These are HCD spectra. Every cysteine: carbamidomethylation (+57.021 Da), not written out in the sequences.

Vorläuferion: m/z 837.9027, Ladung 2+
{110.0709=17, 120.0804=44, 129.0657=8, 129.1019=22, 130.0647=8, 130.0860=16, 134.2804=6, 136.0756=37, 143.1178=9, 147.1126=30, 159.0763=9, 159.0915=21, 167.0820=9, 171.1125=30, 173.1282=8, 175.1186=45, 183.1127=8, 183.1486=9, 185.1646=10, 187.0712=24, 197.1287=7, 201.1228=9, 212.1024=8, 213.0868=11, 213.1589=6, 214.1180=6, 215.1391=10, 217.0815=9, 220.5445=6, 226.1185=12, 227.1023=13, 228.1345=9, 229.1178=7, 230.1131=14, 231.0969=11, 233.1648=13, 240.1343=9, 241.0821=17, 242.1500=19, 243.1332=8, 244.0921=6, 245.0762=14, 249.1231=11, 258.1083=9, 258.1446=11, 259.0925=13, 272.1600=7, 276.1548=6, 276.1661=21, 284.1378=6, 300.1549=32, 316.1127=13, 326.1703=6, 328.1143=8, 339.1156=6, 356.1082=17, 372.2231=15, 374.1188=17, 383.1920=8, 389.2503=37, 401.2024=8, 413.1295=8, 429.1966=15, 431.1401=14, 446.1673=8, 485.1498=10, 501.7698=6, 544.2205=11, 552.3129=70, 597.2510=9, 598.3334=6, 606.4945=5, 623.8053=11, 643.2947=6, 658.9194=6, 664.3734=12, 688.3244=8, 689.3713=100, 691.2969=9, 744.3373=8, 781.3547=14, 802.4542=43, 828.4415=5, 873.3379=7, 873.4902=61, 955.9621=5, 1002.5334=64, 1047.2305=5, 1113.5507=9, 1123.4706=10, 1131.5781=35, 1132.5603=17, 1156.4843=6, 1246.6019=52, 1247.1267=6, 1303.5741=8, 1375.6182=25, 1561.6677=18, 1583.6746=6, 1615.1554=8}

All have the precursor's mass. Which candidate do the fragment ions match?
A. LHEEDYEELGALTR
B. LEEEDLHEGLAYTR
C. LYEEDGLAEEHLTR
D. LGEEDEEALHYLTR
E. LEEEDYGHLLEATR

The answer is LGEEDEEALHYLTR, option D.

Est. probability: 0.99
Fragment annotation: 175.1186 is y1 | 276.1661 is y2 | 389.2503 is y3 | 552.3129 is y4 | 689.3713 is y5 | 802.4542 is y6 | 873.4902 is y7 | 1002.5334 is y8 | 501.7698 is y8 2+ | 1131.5781 is y9 | 1246.6019 is y10 | 623.8053 is y10 2+ | 688.3244 is y11 2+ | 781.3547 is y13 2+ | 171.1125 is b2 | 300.1549 is b3 | 429.1966 is b4 | 544.2205 is b5 | 873.3379 is b8 | 372.2231 is y3-NH3 | 744.3373 is y12-NH3 2+ | 143.1178 is a2 | 272.1600 is a3 | 401.2024 is a4 | 159.0763 is internal-GE-CO | 187.0712 is internal-GE | 197.1287 is internal-LT-H2O | 215.1391 is internal-LT | 217.0815 is internal-ED-CO | 231.0969 is internal-EE-CO | 241.0821 is internal-EE-H2O | 245.0762 is internal-ED | 259.0925 is internal-EE | 316.1127 is internal-GEE | 356.1082 is internal-EED-H2O | 374.1188 is internal-EED | 431.1401 is internal-GEED | 110.0709 is immonium H | 136.0756 is immonium Y